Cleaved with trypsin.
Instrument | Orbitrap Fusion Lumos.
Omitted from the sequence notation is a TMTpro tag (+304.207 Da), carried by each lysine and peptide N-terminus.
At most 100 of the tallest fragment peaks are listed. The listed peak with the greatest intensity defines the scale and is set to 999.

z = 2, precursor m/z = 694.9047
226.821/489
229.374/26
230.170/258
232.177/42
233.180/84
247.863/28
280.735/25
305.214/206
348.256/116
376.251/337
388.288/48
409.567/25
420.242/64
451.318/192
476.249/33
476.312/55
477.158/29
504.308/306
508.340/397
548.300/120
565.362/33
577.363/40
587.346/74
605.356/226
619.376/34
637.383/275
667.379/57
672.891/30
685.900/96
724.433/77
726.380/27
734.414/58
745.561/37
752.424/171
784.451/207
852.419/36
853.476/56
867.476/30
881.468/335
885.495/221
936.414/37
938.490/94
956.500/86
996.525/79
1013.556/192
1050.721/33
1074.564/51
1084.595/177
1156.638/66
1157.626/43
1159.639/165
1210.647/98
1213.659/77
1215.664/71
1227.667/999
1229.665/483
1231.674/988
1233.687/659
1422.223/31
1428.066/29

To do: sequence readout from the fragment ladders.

Precursor at m/z 694.9047 and 2+, hence neutral mass 1387.795 Da.

y series, C-terminal residue first, counted from water plus a proton (19.018):
y1 451.318: +432.300 = K(+304.21)
y2 508.340: +57.022 = G
y3 637.383: +129.043 = E
y4 784.451: +147.068 = F
y5 885.495: +101.044 = T
y6 1013.556: +128.061 = Q
End of the y ladder to MH+: 375.25 = A with the terminal +304.21

The b ions, taken from the N-terminus, build up from a proton (1.007):
b1 376.251: +375.244 = A with the terminal +304.21
b2 504.308: +128.057 = Q
b3 605.356: +101.048 = T
b4 752.424: +147.068 = F
b5 881.468: +129.044 = E
b6 938.490: +57.022 = G
Spacing between the final b ion and MH+ minus water: 432.30 = K(+304.21)

Assigned peptide AQTFEGK, theoretical mass 1387.796 Da.

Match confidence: 99%
Peak labels:
- y1, 451.318
- y2, 508.340
- y3, 637.383
- y4, 784.451
- y5, 885.495
- y6, 1013.556
- b1, 376.251
- b2, 504.308
- b3, 605.356
- b4, 752.424
- b5, 881.468
- b6, 938.490
- y3-H2O, 619.376
- y6-NH3, 996.525
- b3-H2O, 587.346
- b4-H2O, 734.414
- a1, 348.256
- a2, 476.312
- a3, 577.363
- a4, 724.433
- a5, 853.476
- precursor-H2O^2, 685.900
- cleaved tag, 305.214